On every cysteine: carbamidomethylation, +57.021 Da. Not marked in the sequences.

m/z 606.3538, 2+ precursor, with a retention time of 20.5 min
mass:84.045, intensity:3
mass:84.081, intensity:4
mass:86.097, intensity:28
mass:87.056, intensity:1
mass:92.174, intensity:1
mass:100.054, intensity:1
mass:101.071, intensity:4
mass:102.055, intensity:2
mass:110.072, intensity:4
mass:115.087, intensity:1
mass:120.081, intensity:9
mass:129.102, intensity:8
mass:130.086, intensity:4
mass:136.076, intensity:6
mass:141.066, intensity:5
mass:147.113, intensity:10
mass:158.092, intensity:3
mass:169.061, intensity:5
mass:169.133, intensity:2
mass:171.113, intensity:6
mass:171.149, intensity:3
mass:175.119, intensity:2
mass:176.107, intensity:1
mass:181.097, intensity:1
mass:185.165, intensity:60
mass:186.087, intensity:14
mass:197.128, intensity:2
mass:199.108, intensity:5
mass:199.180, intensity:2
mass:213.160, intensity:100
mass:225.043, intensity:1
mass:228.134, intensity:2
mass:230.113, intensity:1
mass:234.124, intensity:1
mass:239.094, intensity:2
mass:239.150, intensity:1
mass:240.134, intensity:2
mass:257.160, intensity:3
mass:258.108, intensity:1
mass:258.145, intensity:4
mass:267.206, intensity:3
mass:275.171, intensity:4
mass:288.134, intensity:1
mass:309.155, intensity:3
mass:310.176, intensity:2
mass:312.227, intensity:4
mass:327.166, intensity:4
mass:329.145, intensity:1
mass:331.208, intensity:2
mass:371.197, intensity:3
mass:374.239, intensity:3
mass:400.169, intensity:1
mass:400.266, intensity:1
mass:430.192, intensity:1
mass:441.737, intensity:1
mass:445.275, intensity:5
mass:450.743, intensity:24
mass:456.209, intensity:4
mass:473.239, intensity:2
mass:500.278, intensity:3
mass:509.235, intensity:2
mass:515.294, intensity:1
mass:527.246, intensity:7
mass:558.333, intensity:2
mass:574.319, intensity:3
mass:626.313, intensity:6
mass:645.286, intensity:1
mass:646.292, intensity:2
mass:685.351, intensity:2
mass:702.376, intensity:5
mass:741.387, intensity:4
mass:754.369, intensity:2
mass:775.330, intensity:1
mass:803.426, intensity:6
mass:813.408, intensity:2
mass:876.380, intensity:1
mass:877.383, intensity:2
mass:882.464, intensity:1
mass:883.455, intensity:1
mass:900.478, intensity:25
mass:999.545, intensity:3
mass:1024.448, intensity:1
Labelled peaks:
b2 213.160
a2 185.165
immonium L/I 86.097
y8 900.478
y8^2+ 450.743
y1 147.113
y1-18 129.102
PTQEA internal 527.246
PTQEAV internal 626.313
AV internal 171.113
y7 803.426
PT internal 199.108
y6 702.376
y4 445.275
immonium K-17 84.081
immonium Q 101.071
y2-17 258.145
PTQE internal 456.209
y1-17 130.086
PTQ internal 327.166
b3 312.227
y2 275.171
y2-18 257.160
PTQ-18 internal 309.155
y5 574.319
y3 374.239
y9 999.545
immonium E-18 84.045
y9^2+ 500.278
VQ internal 228.134
VP-28 internal 169.133
VP internal 197.128
y6-17 685.351
immonium E 102.055
QEA internal 329.145
y8-18^2+ 441.737
y8-17 883.455
TQ internal 230.113
TQEA internal 430.192
PT-18 internal 181.097
y8-18 882.464
QE internal 258.108
What it could be:
* VLVPTQEAVQK - 99%
Chemical formula: C54H94N14O17
Precursor mass error: +0.7 ppm
Intensity explained: 78%
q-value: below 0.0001
Protein: Isocitrate lyase (aceA, B6EK68)
Precursor neutral mass: 1210.693 Da
Residues the ladder does not order: V1-L2

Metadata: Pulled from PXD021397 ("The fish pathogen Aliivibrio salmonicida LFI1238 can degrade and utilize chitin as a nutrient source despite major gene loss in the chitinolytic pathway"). The material is from Aliivibrio salmonicida LFI1238. Cleaved with trypsin. The spectra come from Q Exactive, and fragmentation was by HCD.